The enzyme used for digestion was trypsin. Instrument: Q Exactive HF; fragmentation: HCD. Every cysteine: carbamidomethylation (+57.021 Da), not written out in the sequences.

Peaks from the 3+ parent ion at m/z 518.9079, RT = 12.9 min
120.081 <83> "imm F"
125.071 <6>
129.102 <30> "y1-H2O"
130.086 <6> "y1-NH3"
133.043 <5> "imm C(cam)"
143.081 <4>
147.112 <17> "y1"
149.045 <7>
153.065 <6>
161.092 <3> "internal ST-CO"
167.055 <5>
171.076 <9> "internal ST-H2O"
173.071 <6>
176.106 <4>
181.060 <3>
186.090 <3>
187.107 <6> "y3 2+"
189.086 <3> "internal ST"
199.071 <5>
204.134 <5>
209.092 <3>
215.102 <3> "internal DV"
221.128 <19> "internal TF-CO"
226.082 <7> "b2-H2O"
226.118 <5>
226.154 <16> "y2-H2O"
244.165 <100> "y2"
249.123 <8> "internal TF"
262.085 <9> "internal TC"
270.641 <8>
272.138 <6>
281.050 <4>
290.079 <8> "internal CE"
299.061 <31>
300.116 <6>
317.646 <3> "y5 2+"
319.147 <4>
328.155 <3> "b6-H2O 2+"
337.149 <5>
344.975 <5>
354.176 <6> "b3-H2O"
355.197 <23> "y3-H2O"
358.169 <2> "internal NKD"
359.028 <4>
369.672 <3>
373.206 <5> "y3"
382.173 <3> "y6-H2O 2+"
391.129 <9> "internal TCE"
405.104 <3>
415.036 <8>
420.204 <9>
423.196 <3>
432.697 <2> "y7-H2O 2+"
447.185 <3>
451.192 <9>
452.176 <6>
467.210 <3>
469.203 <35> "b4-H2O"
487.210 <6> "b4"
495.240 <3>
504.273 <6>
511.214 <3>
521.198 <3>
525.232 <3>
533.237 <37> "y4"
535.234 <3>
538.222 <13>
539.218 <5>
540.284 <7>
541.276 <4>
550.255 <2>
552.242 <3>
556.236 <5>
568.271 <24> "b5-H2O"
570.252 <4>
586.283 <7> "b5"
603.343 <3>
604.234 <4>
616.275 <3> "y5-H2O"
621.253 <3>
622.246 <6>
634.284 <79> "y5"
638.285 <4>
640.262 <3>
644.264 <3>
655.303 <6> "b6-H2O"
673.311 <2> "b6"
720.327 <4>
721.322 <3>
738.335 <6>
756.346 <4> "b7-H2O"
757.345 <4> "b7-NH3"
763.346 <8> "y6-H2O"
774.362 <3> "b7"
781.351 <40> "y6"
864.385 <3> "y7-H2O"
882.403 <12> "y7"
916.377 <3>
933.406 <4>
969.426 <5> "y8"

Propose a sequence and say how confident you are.
ENKDVSTFTCEPK (prob. 0.99)